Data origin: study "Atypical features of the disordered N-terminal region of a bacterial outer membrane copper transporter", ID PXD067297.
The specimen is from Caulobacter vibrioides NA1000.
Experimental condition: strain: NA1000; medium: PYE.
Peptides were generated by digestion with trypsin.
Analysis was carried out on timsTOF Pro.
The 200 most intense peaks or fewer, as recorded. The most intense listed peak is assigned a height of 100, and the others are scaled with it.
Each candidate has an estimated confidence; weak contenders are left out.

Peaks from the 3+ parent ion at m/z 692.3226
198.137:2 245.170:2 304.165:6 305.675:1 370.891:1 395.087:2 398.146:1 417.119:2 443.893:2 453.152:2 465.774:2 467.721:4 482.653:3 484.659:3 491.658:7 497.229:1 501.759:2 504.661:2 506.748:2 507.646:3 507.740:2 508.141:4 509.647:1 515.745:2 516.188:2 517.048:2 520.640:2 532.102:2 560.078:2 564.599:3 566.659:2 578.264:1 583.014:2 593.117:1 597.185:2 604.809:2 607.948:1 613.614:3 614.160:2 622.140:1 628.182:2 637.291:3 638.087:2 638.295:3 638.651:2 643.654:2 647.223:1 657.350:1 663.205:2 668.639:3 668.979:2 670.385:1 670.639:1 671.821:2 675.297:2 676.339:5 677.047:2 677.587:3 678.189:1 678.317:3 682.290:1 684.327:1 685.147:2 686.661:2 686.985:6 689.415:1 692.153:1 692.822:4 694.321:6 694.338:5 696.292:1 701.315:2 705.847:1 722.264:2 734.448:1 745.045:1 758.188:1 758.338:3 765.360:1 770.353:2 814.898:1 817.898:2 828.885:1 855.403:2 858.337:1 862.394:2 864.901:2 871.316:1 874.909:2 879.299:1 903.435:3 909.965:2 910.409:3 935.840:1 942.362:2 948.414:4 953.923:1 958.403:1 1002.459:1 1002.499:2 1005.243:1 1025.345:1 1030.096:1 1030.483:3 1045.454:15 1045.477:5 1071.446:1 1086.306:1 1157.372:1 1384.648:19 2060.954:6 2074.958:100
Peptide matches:
1. APSADKNFAQPW(kyn)THTDER, probability 40%
Observed mass: 2073.946 Da
Peak assignments: 2074.958: p, 304.165: y2, 1045.477: y8, 948.414: y7, 1030.483: b10, 910.409: y15²⁺, 668.639: y17³⁺, 758.338: y6, 668.979: y17³⁺ iso1, 686.661: p-NH3³⁺, 1002.499: a10, 506.748: b10-H2O²⁺, 515.745: b10²⁺, 701.315: b13-NH3²⁺, 874.909: y14²⁺, 1002.459: y17²⁺, 828.885: b15²⁺, 953.923: y16²⁺, 578.264: y9-H2O²⁺, 684.327: b7